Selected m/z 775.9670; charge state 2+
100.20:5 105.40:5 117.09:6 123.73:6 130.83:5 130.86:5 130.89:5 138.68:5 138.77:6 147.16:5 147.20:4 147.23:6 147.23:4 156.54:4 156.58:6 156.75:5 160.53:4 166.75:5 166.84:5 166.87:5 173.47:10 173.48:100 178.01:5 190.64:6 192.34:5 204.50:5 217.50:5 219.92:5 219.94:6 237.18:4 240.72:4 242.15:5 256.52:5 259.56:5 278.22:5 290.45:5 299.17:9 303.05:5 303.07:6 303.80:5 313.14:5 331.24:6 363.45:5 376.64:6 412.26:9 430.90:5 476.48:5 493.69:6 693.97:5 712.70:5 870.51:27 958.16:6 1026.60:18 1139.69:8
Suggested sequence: [+57.0215]-LAGLLGVPVVETVAR
Match probability: 40%
Measured neutral mass: 1549.919 Da
Assigned peaks: b2 (242.15); b3 (299.17); b4 (412.26); y8 (870.51); y10 (1026.60); y11 (1139.69)

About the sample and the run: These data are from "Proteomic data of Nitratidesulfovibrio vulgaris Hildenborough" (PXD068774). The sample derives from Nitratidesulfovibrio vulgaris str. Hildenborough. Recorded for this sample: strain: Hildenborough DSM 644; material: whole cell pellet; treatment: no sulfamethoxazole; dose: 0 µM; medium: hydrogen, acetate, sulfate; time: day 31, late stationary phase; extract: tryptic digest of crude extract. Proteolysis: trypsin. Fragmentation by HCD; spectra measured on Orbitrap Fusion.